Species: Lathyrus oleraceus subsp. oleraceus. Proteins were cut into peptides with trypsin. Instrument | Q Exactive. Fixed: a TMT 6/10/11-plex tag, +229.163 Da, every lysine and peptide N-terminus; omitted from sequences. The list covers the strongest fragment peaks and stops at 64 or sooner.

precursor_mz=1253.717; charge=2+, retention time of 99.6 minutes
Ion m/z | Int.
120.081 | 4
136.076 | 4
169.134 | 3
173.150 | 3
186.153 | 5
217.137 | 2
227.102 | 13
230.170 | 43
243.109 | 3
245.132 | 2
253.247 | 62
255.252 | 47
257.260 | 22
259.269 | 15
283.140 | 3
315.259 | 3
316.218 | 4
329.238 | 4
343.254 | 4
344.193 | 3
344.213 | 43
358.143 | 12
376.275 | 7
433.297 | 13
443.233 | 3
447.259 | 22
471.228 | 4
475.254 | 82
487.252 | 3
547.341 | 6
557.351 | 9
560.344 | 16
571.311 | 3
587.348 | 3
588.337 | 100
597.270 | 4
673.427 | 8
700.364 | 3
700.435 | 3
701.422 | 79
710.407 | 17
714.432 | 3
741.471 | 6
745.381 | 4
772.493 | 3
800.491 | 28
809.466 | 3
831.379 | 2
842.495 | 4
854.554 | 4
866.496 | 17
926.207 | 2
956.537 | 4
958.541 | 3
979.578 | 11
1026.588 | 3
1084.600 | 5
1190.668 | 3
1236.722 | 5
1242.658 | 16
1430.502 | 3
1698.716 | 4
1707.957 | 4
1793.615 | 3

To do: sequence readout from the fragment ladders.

Since the precursor at m/z 1253.717 has charge 2+, its neutral mass is 2505.419 Da.

y ladder (C-terminus first), start = water + proton (19.018):
y1 376.275: +357.257 = K(+229.16)
y2 433.297: +57.022 = G
y3 547.341: +114.044 = N
y4 710.407: +163.066 = Y
y5 809.466: +99.059 = V
y6 866.496: +57.030 = G
y7 979.578: +113.082 = L/I
y(n) 1236.722: +257.144 = a mass that would fit R + T
Remainder from the last y ion to MH+: 1269.70 = a gap of unknown composition

Stepping through the b ions from the N-terminus, beginning from a proton (1.007):
b1 344.213: +343.206 = N with the terminal +229.16
b2 475.254: +131.041 = M
b3 588.337: +113.083 = L/I
b4 701.422: +113.085 = L/I
b5 800.491: +99.069 = V
b7 1026.588: +226.097 = a mass that would fit E + P

Given the precursor mass, the b ion at 1026.588 and the y ion at 1236.722 break bonds that are 244.12 apart: a mass that would fit F + P, or L/I + M

These steps get as far as NMLLV(226.097 Da)(244.12 Da)(257.144 Da)LGVYNGK, leaving the gaps open. L = Leu or Ile.

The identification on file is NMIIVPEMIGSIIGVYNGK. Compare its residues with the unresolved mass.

PE accounts for the 226.097 gap (calc. 226.095).
MI accounts for the 244.12 gap (calc. 244.125).
GSI accounts for the 257.144 gap (calc. 257.138).
Whole peptide: calculated 2505.410 Da, measured 2505.419.

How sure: very high
Matched peaks: 376.275 is y1; 433.297 is y2; 547.341 is y3; 710.407 is y4; 809.466 is y5; 866.496 is y6; 979.578 is y7; 1236.722 is y10; 344.213 is b1; 475.254 is b2; 588.337 is b3; 701.422 is b4; 800.491 is b5; 1026.588 is b7; 571.311 is b3-NH3; 316.218 is a1; 447.259 is a2; 560.344 is a3; 673.427 is a4; 772.493 is a5; 217.137 is internal-MI-CO; 227.102 is internal-PE; 245.132 is internal-MI; 358.143 is internal-PEM; 471.228 is internal-PEMI; 136.076 is immonium Y; 230.170 is whole tag